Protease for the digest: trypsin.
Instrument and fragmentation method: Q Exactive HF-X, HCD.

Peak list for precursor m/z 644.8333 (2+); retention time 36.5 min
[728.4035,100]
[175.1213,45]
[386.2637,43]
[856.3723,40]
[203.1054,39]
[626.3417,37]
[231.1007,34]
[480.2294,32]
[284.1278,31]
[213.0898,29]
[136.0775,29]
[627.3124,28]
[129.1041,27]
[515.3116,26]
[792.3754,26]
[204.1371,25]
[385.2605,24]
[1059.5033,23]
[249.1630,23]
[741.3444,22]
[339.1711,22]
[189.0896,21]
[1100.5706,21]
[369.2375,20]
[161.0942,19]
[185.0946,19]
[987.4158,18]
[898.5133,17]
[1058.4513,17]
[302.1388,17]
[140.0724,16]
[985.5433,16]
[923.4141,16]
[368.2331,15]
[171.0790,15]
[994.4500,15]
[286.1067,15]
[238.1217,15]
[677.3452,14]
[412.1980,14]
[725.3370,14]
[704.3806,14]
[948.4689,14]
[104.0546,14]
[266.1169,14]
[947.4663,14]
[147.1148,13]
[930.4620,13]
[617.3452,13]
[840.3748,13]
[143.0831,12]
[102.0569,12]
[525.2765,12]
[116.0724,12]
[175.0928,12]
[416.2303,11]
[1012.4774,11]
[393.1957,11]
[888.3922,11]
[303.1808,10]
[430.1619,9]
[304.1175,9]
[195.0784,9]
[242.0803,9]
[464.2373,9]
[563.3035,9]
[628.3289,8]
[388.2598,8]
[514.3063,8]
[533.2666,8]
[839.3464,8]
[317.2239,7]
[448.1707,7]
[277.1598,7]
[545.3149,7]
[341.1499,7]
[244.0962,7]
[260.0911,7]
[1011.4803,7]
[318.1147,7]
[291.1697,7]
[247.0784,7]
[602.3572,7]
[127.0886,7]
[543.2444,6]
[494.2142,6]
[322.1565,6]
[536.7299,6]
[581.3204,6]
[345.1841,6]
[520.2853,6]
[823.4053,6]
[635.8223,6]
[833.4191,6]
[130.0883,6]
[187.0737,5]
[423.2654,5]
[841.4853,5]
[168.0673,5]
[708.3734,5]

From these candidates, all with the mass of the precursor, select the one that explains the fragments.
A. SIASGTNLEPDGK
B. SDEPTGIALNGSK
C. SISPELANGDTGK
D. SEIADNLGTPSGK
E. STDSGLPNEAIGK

Final answer: E, STDSGLPNEAIGK.

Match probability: 99%
Labelled peaks:
728.4035 → y7
129.1041 → y1-18
204.1371 → y2
189.0896 → b2
1100.5706 → y11
161.0942 → a2
898.5133 → y9
985.5433 → y10
171.0790 → b2-18
286.1067 → b3-18
147.1148 → y1
102.0569 → immonium E
525.2765 → internal PNEAI
430.1619 → b5-18
304.1175 → b3
242.0803 → internal DSG-18
388.2598 → y4
317.2239 → y3
448.1707 → b5
341.1499 → internal PNE
260.0911 → internal DSG
543.2444 → b6-18
635.8223 → precursor-18(2+)
130.0883 → y1-17
841.4853 → y8